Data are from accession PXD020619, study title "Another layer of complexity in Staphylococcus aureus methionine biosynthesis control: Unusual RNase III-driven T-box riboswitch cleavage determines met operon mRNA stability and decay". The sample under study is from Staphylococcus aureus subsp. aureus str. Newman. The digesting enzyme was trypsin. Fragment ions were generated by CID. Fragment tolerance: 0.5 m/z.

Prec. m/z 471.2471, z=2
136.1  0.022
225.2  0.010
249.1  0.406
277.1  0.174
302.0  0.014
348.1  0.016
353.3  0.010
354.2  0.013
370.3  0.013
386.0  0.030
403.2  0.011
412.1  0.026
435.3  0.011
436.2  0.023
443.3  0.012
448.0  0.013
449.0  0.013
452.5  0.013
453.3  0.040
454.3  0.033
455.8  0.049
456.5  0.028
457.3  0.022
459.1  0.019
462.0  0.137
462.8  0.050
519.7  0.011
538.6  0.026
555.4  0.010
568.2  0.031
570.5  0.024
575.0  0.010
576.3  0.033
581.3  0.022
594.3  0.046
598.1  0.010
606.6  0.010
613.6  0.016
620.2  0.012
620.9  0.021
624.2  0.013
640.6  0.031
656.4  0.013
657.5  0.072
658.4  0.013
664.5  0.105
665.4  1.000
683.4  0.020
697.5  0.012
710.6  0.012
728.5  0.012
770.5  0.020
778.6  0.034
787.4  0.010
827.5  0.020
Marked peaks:
* 665.4 = y5
* 249.1 = a2
* 277.1 = b2
* 462.0 = precursor-H2O(2+)
* 594.3 = y4
* 576.3 = y4-H2O
Ranking:
1. YIAEFYK[+8.0142] 0.99
Modifications: a heavy SILAC label on K7
Chemical formula: C41[13C]6H64N6[15N]2O12
Theoretical neutral mass: 940.4786 Da
Mass error: +1.1 ppm
Share of listed intensity explained: 62%
Bond coverage: 2 of 6
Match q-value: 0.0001
Source protein: Peptidase M20 dimerisation domain-containing protein (NWMN_0047, A0A0H3K5J0)
Measured neutral mass: 940.480 Da